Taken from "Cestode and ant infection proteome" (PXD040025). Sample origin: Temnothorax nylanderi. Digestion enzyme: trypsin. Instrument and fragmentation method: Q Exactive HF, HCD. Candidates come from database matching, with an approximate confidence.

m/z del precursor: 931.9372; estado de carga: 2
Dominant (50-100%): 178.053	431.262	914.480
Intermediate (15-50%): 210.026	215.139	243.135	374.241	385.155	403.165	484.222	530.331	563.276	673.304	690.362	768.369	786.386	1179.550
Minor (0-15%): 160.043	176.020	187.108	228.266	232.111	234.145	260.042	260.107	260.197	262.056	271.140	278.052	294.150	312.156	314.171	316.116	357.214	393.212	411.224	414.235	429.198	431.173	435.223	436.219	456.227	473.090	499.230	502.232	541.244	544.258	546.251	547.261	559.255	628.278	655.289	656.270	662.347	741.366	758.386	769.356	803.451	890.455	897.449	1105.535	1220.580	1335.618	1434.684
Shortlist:
  IEADVDDNTDLVQSNSK [high]
Mods: none; Theoretical neutral mass: 1861.8541 Da; Explained intensity: 15%; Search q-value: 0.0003; Measured neutral mass: 1861.860 Da; Order taken from the database: I1-E2, N8-T9, D10-L11, S14-N15, S16-K17
What each peak is: [(234.145, "y2"), (435.223, "y4"), (563.276, "y5"), (662.347, "y6"), (890.455, "y8"), (1105.535, "y10"), (1220.580, "y11"), (1335.618, "y12"), (1434.684, "y13"), (243.135, "b2"), (314.171, "b3"), (429.198, "b4"), (546.251, "y5-NH3"), (215.139, "a2")]